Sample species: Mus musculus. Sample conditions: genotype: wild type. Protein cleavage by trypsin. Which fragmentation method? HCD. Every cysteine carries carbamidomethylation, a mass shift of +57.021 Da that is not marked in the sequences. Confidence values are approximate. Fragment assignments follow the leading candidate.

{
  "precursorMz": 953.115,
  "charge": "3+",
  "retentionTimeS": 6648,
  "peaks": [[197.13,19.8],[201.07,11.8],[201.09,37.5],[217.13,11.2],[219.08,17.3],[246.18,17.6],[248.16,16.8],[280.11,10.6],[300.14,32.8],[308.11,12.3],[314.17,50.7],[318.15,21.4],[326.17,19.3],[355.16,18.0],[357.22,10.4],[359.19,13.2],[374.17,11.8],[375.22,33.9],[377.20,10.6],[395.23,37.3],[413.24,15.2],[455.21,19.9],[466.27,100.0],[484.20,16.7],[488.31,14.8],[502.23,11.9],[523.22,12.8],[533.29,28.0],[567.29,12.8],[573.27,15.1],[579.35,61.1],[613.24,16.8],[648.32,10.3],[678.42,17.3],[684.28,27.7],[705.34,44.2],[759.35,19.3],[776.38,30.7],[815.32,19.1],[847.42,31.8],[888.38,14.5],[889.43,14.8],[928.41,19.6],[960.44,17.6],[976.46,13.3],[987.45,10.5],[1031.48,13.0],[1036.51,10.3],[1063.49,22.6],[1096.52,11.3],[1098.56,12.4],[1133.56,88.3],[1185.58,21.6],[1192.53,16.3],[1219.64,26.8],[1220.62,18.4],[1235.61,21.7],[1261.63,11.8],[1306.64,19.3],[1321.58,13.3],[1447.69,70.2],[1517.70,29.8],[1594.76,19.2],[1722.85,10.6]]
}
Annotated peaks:
201.09 → b2
248.16 → y2
314.17 → b3
326.17 → int. VPE
355.16 → int. PEQ
359.19 → y3-18
377.20 → y3
395.23 → b4-18
413.24 → b4
455.21 → int. PVEE
484.20 → int. PEQE
533.29 → y5
613.24 → int. PEQEE
648.32 → y6
684.28 → int. PEQEEA
705.34 → y7
759.35 → y15(2+)
776.38 → y8
847.42 → y9
976.46 → y10
1063.49 → y11
1096.52 → b10
1192.53 → y12
1321.58 → y13
1517.70 → y15
Shortlist:
1. AELVPEQEEAMLPVEESEAAGDGVETK (0.99)
Formula: C120H193N29O49S
Calculated mass: 2856.3223 Da
Cleavages seen: 16 of 26
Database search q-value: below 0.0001
Taxon: Mus musculus
Order not fixed by the main ion series: A1-E2, P5-A10, M11-L12, P13-V14, G23-V24, T26-K27